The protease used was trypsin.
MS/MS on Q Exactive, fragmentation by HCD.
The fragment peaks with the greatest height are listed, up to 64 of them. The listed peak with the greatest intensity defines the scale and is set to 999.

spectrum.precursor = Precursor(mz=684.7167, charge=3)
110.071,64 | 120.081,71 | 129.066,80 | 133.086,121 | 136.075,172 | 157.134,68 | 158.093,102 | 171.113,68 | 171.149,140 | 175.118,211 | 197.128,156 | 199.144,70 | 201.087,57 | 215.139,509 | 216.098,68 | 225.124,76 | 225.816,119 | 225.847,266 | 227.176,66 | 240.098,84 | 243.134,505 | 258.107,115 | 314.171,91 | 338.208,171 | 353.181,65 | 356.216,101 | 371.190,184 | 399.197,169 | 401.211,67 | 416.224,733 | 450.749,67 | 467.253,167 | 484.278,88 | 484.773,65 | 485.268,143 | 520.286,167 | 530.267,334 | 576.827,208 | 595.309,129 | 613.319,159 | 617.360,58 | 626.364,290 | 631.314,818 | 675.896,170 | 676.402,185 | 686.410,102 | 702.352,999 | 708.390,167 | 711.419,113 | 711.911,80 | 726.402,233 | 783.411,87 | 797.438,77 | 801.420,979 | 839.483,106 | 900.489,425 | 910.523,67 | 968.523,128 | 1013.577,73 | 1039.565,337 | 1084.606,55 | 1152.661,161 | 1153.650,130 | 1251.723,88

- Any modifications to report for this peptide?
  None.

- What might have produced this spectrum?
  EILEQLLEAIVVATNPSGR
ID confidence: 99%

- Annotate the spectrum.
  158.093 y1-NH3 | 171.113 internal VA | 171.149 internal VV-CO | 175.118 y1 | 199.144 internal VV | 201.087 internal EA | 215.139 a2 | 216.098 internal TN | 225.124 b2-H2O | 227.176 internal IL | 240.098 internal EQ-H2O | 243.134 b2 | 258.107 internal EQ | 314.171 internal LEA | 338.208 b3-H2O | 353.181 internal LEQ-H2O | 356.216 b3 | 371.190 internal LEQ | 399.197 y4-NH3 | 401.211 y8^2 | 416.224 y4 | 450.749 y9^2 | 467.253 b4-H2O | 484.278 internal ILEQ | 530.267 y5 | 595.309 b5-H2O | 613.319 b5 | 631.314 y6 | 702.352 y7 | 708.390 b6-H2O | 726.402 b6 | 783.411 y8-H2O | 801.420 y8 | 839.483 b7 | 900.489 y9 | 968.523 b8 | 1013.577 y10 | 1039.565 b9 | 1084.606 y11 | 1152.661 b10 | 1251.723 b11